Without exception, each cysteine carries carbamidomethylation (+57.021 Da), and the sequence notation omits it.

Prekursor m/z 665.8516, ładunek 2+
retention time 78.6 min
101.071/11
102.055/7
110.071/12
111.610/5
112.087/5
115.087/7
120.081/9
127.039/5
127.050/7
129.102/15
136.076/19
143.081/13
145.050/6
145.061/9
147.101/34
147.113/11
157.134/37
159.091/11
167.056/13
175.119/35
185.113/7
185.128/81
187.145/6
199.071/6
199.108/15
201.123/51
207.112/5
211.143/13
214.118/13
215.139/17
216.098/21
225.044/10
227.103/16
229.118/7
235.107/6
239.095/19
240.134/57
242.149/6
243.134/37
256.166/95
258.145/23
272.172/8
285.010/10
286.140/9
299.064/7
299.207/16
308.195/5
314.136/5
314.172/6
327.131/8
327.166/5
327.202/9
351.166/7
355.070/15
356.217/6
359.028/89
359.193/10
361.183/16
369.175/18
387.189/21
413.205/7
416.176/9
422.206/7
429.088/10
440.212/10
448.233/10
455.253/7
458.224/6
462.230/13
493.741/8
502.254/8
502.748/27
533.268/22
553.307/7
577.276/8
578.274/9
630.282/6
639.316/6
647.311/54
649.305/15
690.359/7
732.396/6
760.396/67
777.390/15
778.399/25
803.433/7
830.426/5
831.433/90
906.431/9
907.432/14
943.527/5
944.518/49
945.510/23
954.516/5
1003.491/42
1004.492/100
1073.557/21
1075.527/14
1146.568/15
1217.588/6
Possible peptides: {"GSLELAINATGER": "99%"}
Mods: none | Elemental formula: C55H95N17O21 | Calculated mass: 1329.6888 Da | Precursor error: -0.1 ppm | Explained intensity: 30% | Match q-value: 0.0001 | Protein match: Calponin-homology (CH) domain-containing protein (CHLRE_17g704300v5, A0A2K3CP55) | Organism: Chlamydomonas reinhardtii | Neutral mass: 1329.689 Da | Residues the ladder does not order: G1-S2, G11-E12
What each peak is: immonium E (102.055), immonium R-NH3 (112.087), b2-H2O (127.050), b2 (145.061), y1 (175.119), b3-H2O (240.134), b3 (258.145), ELA internal (314.172), LEL internal (356.217), a4 (359.193), y3 (361.183), b4-H2O (369.175), b4 (387.189), y4 (462.230), y5 (533.268), y6-NH3 (630.282), y6 (647.311), y7 (760.396), y8 (831.433), y9 (944.518), y10 (1073.557)

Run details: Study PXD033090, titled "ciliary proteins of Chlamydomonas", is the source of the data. This sample is of Chlamydomonas reinhardtii origin. Experimental condition: strain: 21gr (CC-1690, mt+); genotype: wild type; material: cilia. Protease for the digest: trypsin. The measurements used Q Exactive HF as the mass spectrometer and HCD for fragmentation.